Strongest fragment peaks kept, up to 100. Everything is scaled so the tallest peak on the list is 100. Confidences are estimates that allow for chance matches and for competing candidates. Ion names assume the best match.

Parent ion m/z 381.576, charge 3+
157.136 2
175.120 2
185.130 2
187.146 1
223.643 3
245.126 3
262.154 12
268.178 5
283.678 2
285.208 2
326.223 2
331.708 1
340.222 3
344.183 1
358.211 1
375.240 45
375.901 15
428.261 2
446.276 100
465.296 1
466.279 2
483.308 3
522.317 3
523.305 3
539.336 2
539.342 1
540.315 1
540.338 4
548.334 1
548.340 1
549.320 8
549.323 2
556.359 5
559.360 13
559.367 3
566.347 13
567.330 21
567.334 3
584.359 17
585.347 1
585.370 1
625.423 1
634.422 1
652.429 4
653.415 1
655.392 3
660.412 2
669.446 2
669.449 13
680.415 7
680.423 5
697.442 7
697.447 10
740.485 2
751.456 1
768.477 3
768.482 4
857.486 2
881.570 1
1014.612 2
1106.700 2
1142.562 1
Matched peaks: y1+ = 175.120, y2+ = 262.154, y3+ = 375.240, y4+ = 446.276, y4++ = 223.643, y5+ = 559.360, y6+ = 660.412, y9+ = 1014.612, b2+ = 285.208, b4+ = 483.308, b5+ = 584.359, b6+ = 697.442, b7+ = 768.477, b8+ = 881.570, y2-NH3+ = 245.126, y3-NH3+ = 358.211, y4-H2O+ = 428.261, b2-NH3+ = 268.178, b4-H2O+ = 465.296, b4-NH3+ = 466.279, b5-H2O+ = 566.347, b5-NH3+ = 567.330, b5-H2O++ = 283.678, b6-NH3+ = 680.415, b6-H2O++ = 340.222, b7-NH3+ = 751.456, a5+ = 556.359, a6+ = 669.449, a7+ = 740.485, precursor-NH3+++ = 375.901, internal-IA-CO = 157.136, internal-IA = 185.130
Best match: KRPTTIALSR, 99%
Intensity explained: 80%; Cleavages seen: 8 of 9; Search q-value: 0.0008; From protein: transketolase (CHLRE_02g080200v5, A8IAN1); Protein's organism: Chlamydomonas reinhardtii; Precursor neutral mass: 1141.706 Da; Order not shown by the fragments: P3-T4

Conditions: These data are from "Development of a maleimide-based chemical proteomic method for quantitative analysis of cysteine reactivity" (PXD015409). The sample was taken from Chlamydomonas reinhardtii. Experimental condition: strain: CC-2895 6145c mt-; genotype: wild type; material: cells; medium: Tris-acetate-phosphate (TAP); time: mid-log phase; treatment: N-propargylmaleimide labelling. Digestion of the proteins employed trypsin. The mass spectrometer used for acquisition was TripleTOF 5600.